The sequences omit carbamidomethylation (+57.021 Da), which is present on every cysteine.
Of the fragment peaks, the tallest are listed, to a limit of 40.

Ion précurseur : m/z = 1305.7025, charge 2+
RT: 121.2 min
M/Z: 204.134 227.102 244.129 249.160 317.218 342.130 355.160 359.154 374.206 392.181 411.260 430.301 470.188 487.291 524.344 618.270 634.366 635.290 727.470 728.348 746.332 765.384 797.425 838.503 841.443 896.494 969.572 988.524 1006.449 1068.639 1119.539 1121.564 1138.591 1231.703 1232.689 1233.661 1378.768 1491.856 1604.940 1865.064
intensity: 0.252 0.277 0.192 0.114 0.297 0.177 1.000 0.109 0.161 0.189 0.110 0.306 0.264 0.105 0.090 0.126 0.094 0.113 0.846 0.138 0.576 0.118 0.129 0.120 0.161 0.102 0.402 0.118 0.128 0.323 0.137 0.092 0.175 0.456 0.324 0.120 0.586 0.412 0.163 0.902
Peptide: YLDPEQPYLLFYVNQPSIIIGK
How sure: confident
Modifications: none
Formula: C126H188N26O34
Theoretical neutral mass: 2609.3781 Da
Share of listed intensity explained: 82%
Cleavages seen: 13 of 21
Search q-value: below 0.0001
Protein: lipoate--protein ligase (BATR1942_02735, A0ABM5LUJ0)
Protein positions: 25-46
Taxon: Bacillus atrophaeus
Measured neutral mass: 2609.390 Da
Order not fixed by the main ion series: Y1-D3, P4-E5, P7-Y8, N14-Q15, P16-I18, G21-K22
Labelled peaks:
- y2, 204.134
- y3, 317.218
- y4, 430.301
- y7, 727.470
- y9, 969.572
- y10, 1068.639
- y11, 1231.703
- y12, 1378.768
- y13, 1491.856
- y14, 1604.940
- y16, 1865.064
- b3, 392.181
- b5, 618.270
- b6, 746.332
- b8, 1006.449
- b9, 1119.539
- y8-NH3, 838.503
- a2, 249.160
- internal-PE, 227.102
- internal-DPE, 342.130
- internal-PEQ, 355.160
- internal-PYL, 374.206
- internal-PSII, 411.260
- internal-DPEQ, 470.188
- internal-PYLL, 487.291
- internal-PSIII, 524.344
- internal-PYLLFY, 797.425

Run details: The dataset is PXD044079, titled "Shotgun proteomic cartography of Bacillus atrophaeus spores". Material from Bacillus atrophaeus ATCC 9372 was analysed. The digesting enzyme was trypsin. Acquisition was done on Q Exactive HF.